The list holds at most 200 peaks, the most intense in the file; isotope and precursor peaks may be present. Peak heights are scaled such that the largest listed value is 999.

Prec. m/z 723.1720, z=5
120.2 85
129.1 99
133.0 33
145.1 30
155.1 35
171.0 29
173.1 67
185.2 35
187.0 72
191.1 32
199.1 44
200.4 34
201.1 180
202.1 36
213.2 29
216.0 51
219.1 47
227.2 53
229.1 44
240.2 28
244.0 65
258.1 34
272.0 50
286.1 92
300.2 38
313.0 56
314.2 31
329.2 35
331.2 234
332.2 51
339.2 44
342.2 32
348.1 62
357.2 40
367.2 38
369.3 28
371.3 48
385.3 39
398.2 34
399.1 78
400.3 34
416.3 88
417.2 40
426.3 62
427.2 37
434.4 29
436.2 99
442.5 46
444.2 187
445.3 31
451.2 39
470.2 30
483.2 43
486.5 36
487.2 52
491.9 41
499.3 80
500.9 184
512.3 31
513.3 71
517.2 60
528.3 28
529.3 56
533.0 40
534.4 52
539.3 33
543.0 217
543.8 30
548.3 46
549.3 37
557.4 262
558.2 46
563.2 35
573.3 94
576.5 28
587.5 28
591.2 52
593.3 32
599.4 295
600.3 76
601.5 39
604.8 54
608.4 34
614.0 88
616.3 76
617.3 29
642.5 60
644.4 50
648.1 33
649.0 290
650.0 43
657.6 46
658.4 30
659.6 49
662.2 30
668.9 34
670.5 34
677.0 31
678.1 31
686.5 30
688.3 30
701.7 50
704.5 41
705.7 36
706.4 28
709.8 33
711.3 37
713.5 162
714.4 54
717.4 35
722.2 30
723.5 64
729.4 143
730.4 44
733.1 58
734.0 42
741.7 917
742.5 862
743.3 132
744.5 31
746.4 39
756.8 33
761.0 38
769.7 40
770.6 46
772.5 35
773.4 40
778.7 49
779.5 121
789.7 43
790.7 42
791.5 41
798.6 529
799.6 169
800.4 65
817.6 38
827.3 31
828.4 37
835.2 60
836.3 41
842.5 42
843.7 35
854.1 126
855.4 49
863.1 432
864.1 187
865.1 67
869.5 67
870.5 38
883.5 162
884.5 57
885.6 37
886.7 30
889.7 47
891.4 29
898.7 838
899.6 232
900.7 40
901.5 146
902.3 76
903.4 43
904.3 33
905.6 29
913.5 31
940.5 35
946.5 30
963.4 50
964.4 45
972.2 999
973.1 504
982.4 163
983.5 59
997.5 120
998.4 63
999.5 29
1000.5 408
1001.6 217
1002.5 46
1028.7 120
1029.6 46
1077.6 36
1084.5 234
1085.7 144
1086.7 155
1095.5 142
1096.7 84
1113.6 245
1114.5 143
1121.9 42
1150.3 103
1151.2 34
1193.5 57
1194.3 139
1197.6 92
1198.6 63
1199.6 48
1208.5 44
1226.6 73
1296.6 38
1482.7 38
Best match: EAALKESGDVLLSGADIFAELGEVISGAKPAHC[Carbamidomethyl]EK
Chance of being right: 99%
Mods: carbamidomethylation on C33; Error: +1.3 ppm; Matched intensity: 42%; Bonds covered: 22 of 34; Protein match: Ketimine reductase mu-crystallin (Crym, O54983); Protein positions: 251-285; Neutral mass: 3610.824 Da; Residues the ladder does not order: E1-A2, A3-L4, E6-S7, G8-D9, S13-D16, E23-V24, K29-A31, C33-K35
Matched peaks:
mz,ion
120.2,imm F
129.1,y1-H2O
173.1,a2
201.1,b2
385.3,b4
436.2,y3
500.9,b10++
513.3,b5
543.0,y10++
557.4,b11++
573.3,y4
599.4,y11++ or y17+++
614.0,b12++
713.5,y13++
729.4,b7
730.4,b7 13C
798.6,y15++
863.1,y16++
869.5,y7
870.5,y7 13C
883.5,b9-H2O
884.5,b9-H2O 13C
898.7,y17++
901.5,b9
902.3,b9 13C
940.5,y8
972.2,y18++
982.4,b10-H2O
997.5,y9
998.4,y9 13C
1000.5,b10
1001.6,b10 13C
1028.7,y19++
1084.5,y10
1095.5,b11-H2O
1096.7,b11-H2O 13C
1113.6,b11
1114.5,b11 13C
1197.6,y11
1198.6,y11 13C
1226.6,b12
1482.7,y14

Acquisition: Taxonomy: Mus musculus. Protease used: trypsin. Spectra from Orbitrap Fusion ETD, fragmentation method HCD. The fragment scans are low resolution (about ±0.5 m/z).